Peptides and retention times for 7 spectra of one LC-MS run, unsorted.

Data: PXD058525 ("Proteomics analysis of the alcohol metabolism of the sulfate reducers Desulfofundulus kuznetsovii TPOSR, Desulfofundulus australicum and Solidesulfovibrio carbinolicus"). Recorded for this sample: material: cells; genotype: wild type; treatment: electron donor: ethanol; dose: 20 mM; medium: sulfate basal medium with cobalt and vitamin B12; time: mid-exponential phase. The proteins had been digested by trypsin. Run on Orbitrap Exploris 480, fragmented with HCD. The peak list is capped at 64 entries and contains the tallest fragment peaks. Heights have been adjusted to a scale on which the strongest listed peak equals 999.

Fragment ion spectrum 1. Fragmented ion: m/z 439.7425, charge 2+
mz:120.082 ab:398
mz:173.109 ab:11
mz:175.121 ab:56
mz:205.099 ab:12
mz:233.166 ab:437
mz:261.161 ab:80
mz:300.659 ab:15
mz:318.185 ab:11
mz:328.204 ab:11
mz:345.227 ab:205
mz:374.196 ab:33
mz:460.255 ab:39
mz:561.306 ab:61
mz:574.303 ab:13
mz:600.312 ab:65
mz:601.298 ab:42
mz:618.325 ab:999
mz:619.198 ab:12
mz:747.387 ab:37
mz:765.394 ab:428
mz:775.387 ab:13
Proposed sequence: LFGTDGLR
Estimated confidence: firm, 99%
Alternative assignments: none close
Labelled peaks: 175.121 = y1, 345.227 = y3, 460.255 = y4, 561.306 = y5, 618.325 = y6, 765.394 = y7, 261.161 = b2, 318.185 = b3, 328.204 = y3-NH3, 600.312 = y6-H2O, 601.298 = y6-NH3, 300.659 = y6-H2O(2+), 747.387 = y7-H2O, 374.196 = y7-H2O(2+), 233.166 = a2, 205.099 = internal FG, 120.082 = F immonium
Eluted at 23.4 min

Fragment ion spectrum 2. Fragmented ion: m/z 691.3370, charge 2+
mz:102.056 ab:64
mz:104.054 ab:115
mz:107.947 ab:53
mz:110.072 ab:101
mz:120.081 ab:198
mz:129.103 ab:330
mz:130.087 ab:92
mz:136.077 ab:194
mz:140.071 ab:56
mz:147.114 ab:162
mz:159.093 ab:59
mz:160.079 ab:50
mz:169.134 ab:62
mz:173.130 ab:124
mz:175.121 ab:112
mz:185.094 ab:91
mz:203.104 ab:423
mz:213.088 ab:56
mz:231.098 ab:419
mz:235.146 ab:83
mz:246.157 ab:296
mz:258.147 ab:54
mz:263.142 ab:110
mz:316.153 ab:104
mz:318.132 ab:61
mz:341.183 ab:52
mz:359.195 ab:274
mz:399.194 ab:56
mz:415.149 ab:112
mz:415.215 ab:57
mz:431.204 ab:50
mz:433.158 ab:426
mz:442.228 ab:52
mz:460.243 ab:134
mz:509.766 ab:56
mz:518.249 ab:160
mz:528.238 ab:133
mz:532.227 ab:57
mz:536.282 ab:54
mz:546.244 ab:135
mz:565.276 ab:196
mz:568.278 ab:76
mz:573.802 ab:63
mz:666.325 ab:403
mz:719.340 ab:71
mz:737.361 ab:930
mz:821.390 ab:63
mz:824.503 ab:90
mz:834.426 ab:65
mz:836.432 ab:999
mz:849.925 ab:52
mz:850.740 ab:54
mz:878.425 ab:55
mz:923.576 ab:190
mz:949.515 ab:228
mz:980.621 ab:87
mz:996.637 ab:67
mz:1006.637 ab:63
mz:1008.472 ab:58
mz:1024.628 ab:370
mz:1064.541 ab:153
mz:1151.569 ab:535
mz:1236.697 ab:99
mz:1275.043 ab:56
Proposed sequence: TESDIVATGFDAR
Estimated confidence: firm, 99%
Alternative assignments: none close
Labelled peaks: 175.121 = y1, 246.157 = y2, 565.276 = y5, 666.325 = y6, 737.361 = y7, 836.432 = y8, 949.515 = y9, 1064.541 = y10, 1151.569 = y11, 231.098 = b2, 318.132 = b3, 433.158 = b4, 546.244 = b5, 213.088 = b2-H2O, 415.149 = b4-H2O, 528.238 = b5-H2O, 203.104 = a2, 518.249 = a5, 316.153 = internal SDI, 102.056 = E immonium, 120.081 = F immonium
Eluted at 23.6 min

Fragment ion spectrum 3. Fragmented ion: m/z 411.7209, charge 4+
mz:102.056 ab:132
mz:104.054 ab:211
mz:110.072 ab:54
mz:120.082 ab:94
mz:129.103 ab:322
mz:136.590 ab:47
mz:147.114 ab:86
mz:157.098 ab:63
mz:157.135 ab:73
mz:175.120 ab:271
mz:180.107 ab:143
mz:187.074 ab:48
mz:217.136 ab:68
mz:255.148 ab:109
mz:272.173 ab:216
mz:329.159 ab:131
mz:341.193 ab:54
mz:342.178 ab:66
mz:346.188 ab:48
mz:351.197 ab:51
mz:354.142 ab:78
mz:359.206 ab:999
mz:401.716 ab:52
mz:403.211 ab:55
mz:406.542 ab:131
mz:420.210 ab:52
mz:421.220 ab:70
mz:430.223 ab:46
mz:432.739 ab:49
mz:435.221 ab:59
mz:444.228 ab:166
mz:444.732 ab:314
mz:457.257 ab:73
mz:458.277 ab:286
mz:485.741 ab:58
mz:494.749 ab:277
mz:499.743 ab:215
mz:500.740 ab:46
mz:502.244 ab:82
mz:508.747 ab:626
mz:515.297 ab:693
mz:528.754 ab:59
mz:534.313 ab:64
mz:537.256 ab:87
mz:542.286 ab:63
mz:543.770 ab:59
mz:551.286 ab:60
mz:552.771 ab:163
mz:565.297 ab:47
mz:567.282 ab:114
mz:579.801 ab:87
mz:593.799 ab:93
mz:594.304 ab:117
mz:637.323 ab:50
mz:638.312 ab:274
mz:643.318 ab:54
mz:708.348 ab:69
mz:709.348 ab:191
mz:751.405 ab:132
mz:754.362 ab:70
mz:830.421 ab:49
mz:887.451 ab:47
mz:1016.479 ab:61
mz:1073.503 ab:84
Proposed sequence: RGDKPFEGEIGVSPR
Estimated confidence: firm, 99%
Alternative assignments: none close
Labelled peaks: 175.120 = y1, 272.173 = y2, 136.590 = y2(2+), 359.206 = y3, 180.107 = y3(2+), 458.277 = y4, 515.297 = y5, 594.304 = y11(2+), 329.159 = b3, 457.257 = b4, 351.197 = b6(2+), 830.421 = b7, 887.451 = b8, 444.228 = b8(2+), 1016.479 = b9, 508.747 = b9(2+), 565.297 = b10(2+), 593.799 = b11(2+), 255.148 = y2-NH3, 341.193 = y3-H2O, 342.178 = y3-NH3, 435.221 = b8-H2O(2+), 499.743 = b9-H2O(2+), 129.103 = internal GV-CO, 157.098 = internal GV, 187.074 = internal EG, 102.056 = E immonium, 120.082 = F immonium
Eluted at 15.7 min

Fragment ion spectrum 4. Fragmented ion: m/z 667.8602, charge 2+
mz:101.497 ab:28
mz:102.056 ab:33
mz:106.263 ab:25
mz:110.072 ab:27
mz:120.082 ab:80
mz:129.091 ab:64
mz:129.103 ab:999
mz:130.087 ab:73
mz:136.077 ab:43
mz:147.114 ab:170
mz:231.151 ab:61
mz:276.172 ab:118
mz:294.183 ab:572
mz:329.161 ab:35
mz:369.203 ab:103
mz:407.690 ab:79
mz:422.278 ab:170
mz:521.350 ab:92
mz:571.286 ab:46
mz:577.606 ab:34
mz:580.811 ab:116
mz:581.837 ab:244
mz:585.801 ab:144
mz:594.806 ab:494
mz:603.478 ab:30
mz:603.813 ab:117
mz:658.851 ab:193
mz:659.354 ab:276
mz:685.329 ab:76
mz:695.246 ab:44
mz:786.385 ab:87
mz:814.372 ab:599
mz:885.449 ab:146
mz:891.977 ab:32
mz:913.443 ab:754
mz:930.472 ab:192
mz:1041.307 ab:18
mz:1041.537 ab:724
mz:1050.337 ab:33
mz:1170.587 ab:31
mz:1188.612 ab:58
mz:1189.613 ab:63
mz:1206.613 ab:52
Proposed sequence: GDRELNEVKFK
Estimated confidence: firm, 99%
Alternative assignments: none close
Labelled peaks: 147.114 = y1, 294.183 = y2, 422.278 = y3, 521.350 = y4, 581.837 = y9(2+), 329.161 = b3, 571.286 = b5, 685.329 = b6, 814.372 = b7, 407.690 = b7(2+), 913.443 = b8, 1041.537 = b9, 1188.612 = b10, 594.806 = b10(2+), 129.103 = y1-H2O, 130.087 = y1-NH3, 276.172 = y2-H2O, 1170.587 = b10-H2O, 585.801 = b10-H2O(2+), 885.449 = a8, 658.851 = parent-H2O(2+), 659.354 = parent-NH3(2+), 102.056 = E immonium, 120.082 = F immonium, 1189.613 = b10 M+1
Eluted at 12.5 min

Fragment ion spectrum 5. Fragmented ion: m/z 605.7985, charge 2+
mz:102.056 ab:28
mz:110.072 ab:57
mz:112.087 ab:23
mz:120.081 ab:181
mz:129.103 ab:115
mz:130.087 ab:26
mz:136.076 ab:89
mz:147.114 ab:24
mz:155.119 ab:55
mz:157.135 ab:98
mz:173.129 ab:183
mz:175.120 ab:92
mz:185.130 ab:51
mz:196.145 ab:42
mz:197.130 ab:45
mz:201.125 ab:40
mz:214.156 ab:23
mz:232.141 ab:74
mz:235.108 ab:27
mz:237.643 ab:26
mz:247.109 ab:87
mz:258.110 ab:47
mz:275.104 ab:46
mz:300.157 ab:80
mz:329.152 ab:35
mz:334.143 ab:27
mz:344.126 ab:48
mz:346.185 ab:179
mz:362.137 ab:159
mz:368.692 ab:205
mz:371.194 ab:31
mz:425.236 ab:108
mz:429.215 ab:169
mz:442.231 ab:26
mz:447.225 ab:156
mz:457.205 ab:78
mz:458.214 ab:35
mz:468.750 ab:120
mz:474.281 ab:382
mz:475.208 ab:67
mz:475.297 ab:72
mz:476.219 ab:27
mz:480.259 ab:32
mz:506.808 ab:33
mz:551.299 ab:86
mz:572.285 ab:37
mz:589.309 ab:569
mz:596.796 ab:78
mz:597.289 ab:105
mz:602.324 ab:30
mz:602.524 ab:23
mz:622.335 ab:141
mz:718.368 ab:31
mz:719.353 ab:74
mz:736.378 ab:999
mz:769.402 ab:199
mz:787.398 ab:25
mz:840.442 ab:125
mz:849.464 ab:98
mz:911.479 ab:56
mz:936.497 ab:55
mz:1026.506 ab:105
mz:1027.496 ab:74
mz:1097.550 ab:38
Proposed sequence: [Gln->pyro-Glu]-QYSIFDKNGR
Estimated confidence: firm, 99%
Alternative assignments: none close
Labelled peaks: 175.120 = y1, 232.141 = y2, 346.185 = y3, 474.281 = y4, 589.309 = y5, 736.378 = y6, 368.692 = y6(2+), 849.464 = y7, 425.236 = y7(2+), 936.497 = y8, 468.750 = y8(2+), 275.104 = b2, 362.137 = b3, 572.285 = y5-NH3, 718.368 = y6-H2O, 719.353 = y6-NH3, 344.126 = b3-H2O, 247.109 = a2, 334.143 = a3, 596.796 = parent-H2O(2+), 597.289 = parent-NH3(2+), 173.129 = internal SI-CO, 201.125 = internal SI, 112.087 = R-NH3 immonium, 120.081 = F immonium, 136.076 = Y immonium
Eluted at 25.5 min

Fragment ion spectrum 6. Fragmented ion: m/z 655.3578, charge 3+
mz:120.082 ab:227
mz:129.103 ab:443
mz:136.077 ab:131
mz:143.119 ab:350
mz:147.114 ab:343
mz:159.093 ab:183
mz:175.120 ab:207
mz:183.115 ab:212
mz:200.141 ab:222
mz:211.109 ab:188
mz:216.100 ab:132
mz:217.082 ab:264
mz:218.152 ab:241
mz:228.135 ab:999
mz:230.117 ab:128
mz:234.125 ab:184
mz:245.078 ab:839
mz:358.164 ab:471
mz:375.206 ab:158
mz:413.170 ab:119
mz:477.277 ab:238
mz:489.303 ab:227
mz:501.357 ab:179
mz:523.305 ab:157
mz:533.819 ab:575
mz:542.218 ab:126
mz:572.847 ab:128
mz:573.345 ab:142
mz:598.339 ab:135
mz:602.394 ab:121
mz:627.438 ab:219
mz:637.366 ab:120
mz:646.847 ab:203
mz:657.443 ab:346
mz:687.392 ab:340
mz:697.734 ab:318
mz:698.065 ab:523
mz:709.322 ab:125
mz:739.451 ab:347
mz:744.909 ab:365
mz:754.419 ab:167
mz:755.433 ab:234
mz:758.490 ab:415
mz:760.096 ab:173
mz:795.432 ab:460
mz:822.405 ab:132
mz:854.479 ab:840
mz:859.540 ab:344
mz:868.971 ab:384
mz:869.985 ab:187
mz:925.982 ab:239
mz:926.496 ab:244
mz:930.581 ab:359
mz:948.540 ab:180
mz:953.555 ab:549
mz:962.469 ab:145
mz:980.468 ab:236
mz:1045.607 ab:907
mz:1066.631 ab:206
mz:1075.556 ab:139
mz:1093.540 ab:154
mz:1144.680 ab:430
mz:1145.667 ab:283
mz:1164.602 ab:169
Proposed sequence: INFTDTQVDATTGVVKVR
Estimated confidence: firm, 99%
Alternative assignments: none close
Labelled peaks: 175.120 = y1, 501.357 = y4, 657.443 = y6, 758.490 = y7, 859.540 = y8, 930.581 = y9, 1045.607 = y10, 523.305 = y10(2+), 1144.680 = y11, 572.847 = y11(2+), 687.392 = y13(2+), 744.909 = y14(2+), 795.432 = y15(2+), 868.971 = y16(2+), 925.982 = y17(2+), 228.135 = b2, 375.206 = b3, 211.109 = b2-NH3, 200.141 = a2, 120.082 = F immonium, 573.345 = y11(2+) M+1
Further peaks fit a co-eluting peptide: DELVDHLGTIAK [z=2] - 147.114 = y1, 218.152 = y2, 245.078 = b2, 358.164 = b3, 489.303 = y5, 602.394 = y6, 709.322 = b6, 739.451 = y7, 822.405 = b7, 854.479 = y8, 980.468 = b9, 1066.631 = y10, 1164.602 = b11
Eluted at 25.1 min

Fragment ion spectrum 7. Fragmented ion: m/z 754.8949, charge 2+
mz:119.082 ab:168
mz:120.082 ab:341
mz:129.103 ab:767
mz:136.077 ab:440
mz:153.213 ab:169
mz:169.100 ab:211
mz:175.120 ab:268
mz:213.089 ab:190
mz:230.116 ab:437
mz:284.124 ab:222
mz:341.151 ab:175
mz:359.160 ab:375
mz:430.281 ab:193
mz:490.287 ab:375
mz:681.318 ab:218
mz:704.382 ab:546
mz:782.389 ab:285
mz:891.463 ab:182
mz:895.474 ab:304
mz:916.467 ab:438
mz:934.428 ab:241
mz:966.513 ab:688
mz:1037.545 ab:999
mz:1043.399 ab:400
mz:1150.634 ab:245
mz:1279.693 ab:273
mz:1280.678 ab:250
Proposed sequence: TQEIAALYEPFAR
Estimated confidence: firm, 99%
Alternative assignments: none close
Labelled peaks: 175.120 = y1, 490.287 = y4, 782.389 = y6, 895.474 = y7, 966.513 = y8, 1037.545 = y9, 1150.634 = y10, 1279.693 = y11, 704.382 = y12(2+), 230.116 = b2, 359.160 = b3, 213.089 = b2-NH3, 341.151 = b3-H2O, 120.082 = F immonium, 136.077 = Y immonium
Eluted at 32.8 min